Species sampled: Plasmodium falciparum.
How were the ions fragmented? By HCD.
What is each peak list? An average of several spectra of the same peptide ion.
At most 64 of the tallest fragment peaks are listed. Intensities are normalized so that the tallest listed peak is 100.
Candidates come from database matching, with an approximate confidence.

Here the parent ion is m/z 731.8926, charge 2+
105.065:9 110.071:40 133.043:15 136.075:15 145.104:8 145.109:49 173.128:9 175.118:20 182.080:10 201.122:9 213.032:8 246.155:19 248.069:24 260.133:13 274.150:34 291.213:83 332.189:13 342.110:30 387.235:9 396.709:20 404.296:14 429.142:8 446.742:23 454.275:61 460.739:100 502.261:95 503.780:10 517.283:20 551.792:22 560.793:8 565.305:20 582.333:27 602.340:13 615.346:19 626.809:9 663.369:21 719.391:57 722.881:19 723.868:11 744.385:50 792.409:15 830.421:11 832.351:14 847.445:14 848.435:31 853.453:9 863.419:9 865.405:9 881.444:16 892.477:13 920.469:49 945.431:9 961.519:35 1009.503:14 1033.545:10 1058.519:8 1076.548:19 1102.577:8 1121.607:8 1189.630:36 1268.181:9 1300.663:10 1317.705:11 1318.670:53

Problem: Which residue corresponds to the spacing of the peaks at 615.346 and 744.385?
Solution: Gap: 129.039 | Match: glutamate (E) | Residue mass: 129.043

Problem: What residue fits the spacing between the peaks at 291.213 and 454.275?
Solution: The gap amounts to 163.062; the matching residue is tyrosine (Y) at residue mass 163.063.

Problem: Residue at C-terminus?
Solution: Lysine (K).

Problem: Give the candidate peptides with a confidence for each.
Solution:
1. (itraq4)-ELDLEHQYK(itraq4) (secure, 99%)

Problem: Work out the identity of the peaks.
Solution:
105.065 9 none
110.071 40 Imm-H
133.043 15 none
136.075 15 Imm-Y
145.104 8 none
145.109 49 tag ion
173.128 9 none
175.118 20 none
182.080 10 none
201.122 9 none
213.032 8 none
246.155 19 a1
248.069 24 none
260.133 13 none
274.150 34 b1
291.213 83 y1
332.189 13 none
342.110 30 none
387.235 9 b2
396.709 20 none
404.296 14 none
429.142 8 none
446.742 23 none
454.275 61 y2
460.739 100 none
502.261 95 b3
503.780 10 none
517.283 20 none
551.792 22 none
560.793 8 none
565.305 20 y3-17
582.333 27 y3
602.340 13 none
615.346 19 b4
626.809 9 none
663.369 21 none
719.391 57 y4
722.881 19 precursor-18(2+)
723.868 11 none
744.385 50 b5
792.409 15 none
830.421 11 y5-18
832.351 14 none
847.445 14 none
848.435 31 y5
853.453 9 a6
863.419 9 none
865.405 9 none
881.444 16 b6
892.477 13 none
920.469 49 none
945.431 9 none
961.519 35 y6
1009.503 14 b7
1033.545 10 none
1058.519 8 none
1076.548 19 y7
1102.577 8 none
1121.607 8 none
1189.630 36 y8
1268.181 9 none
1300.663 10 none
1317.705 11 none
1318.670 53 none

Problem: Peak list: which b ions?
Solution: b1, b2, b3, b4, b5, b6 and b7.

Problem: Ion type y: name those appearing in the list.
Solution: y1, y2, y3, y4, y5, y6, y7 and y8.